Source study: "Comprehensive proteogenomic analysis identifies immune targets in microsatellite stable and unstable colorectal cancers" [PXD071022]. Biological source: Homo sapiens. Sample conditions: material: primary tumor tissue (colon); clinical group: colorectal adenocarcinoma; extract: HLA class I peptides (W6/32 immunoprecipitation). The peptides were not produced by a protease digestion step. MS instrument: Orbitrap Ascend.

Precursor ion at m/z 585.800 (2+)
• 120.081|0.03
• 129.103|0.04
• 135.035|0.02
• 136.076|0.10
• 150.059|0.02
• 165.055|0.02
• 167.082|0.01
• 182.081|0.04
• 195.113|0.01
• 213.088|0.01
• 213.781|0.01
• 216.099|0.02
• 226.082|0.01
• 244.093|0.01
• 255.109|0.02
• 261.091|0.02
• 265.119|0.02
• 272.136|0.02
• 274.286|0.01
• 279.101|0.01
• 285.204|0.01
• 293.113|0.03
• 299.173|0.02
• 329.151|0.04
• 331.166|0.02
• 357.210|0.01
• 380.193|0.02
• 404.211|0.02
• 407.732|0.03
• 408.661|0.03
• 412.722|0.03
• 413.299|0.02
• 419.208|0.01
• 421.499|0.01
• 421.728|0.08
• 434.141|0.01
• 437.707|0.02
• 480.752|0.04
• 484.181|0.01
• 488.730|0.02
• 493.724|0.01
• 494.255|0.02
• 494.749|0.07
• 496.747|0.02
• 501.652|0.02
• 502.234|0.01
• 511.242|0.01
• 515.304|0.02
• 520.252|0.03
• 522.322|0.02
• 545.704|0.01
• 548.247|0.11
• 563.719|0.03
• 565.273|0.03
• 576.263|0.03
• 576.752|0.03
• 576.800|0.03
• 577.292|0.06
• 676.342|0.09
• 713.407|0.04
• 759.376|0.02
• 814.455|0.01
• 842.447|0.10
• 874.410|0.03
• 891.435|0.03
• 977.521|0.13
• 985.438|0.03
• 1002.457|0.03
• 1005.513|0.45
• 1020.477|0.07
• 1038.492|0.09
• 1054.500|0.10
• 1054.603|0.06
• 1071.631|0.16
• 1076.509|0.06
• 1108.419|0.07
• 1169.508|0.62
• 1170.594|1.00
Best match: RKKNGEEYF, probability 90%
Molecular formula: C52H79N15O16
Monoisotopic mass: 1169.5829 Da
Share of listed intensity explained: 48%
Bonds covered: 5 of 8
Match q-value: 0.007
Protein match: B-cell linker protein (BLNK, Q8WV28)
Position in protein: 411-419
Protein's organism: Homo sapiens
Stretches of unproven order: R1-K2, N4-E6
Assigned peaks: [(120.081, "Imm-F"), (136.076, "Imm-Y"), (285.204, "b2"), (329.151, "y2"), (357.210, "b6(2+)"), (412.722, "b7-H2O(2+)"), (413.299, "b3"), (421.728, "b7(2+)"), (494.255, "b8-H2O(2+)"), (494.749, "b8-NH3(2+)"), (576.800, "parent-H2O(2+)"), (577.292, "parent-NH3(2+)"), (713.407, "b6"), (814.455, "a7"), (842.447, "b7"), (977.521, "a8"), (1005.513, "b8"), (1170.594, "parent")]
Another precursor seems to contribute: DRFEKTNEM (2+, m/z 585.27): y1 150.059, b2 272.136, y2 279.101, b3 419.208, b4 548.247, b5 676.342, b7 891.435, b8 1020.477, y8 1054.500